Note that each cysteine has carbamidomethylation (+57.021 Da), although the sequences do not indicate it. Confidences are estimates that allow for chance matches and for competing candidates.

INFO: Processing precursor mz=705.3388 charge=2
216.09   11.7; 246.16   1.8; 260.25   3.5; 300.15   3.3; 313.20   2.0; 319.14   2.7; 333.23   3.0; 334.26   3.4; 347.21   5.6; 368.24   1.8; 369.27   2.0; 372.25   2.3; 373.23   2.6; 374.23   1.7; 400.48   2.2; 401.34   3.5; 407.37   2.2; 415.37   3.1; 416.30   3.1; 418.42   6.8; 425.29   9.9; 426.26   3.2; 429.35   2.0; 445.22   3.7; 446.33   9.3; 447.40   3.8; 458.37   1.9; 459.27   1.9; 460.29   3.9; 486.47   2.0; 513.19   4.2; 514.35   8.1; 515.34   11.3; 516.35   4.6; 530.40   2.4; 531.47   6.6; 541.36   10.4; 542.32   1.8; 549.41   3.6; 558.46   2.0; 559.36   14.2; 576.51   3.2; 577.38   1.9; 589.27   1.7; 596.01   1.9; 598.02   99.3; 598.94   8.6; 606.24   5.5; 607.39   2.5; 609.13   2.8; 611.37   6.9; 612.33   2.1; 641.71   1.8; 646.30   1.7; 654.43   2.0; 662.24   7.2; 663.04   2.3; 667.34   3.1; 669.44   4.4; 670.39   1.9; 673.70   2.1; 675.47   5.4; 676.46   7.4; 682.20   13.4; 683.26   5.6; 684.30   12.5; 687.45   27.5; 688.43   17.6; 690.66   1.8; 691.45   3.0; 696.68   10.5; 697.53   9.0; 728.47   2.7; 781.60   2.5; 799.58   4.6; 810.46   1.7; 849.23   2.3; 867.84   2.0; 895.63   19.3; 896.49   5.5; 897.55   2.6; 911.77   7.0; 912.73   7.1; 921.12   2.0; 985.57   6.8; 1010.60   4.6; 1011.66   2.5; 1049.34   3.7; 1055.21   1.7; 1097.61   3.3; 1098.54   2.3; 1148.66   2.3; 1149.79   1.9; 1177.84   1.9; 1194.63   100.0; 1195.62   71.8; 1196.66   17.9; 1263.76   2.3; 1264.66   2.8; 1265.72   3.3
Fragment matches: y3 (425.29), y7 (895.63), y8 (1010.60), y9 (1097.61), y10 (1194.63), y10++ (598.02), b2 (216.09), b3 (313.20), b5 (515.34), b7 (728.47), b8 (799.58), b9 (985.57), b10 (1148.66), b11 (1263.76), y3-H2O (407.37), a4 (372.25), precursor-H2O++ (696.68), y3 13C (426.26), b5 13C (516.35), y7 13C (896.49), y8 13C (1011.66), y9 13C (1098.54), b10 13C (1149.79), y10 13C (1195.62)
Interpretation: SKPSDNVAWYDK, confident, 99%
Formula: C63H92N16O21
Matched intensity: 52%
Bond coverage: 9 of 11
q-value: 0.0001
Protein match: Uncharacterized protein (Tb11.01.2170, Q383N9)
Residues: 39-50
Species: Trypanosoma brucei
Order taken from the database: S1-K2, N6-V7

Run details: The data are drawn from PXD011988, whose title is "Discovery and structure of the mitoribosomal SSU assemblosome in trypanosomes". Sample species: Trypanosoma brucei brucei TREU927. Experimental condition: strain: TREU927; material: affinity-purified mitoribosomal small subunit assembly intermediate. Peptides were generated by digestion with trypsin. The instrument was LTQ Orbitrap Elite. Expect fragment mass errors of up to 0.5 m/z.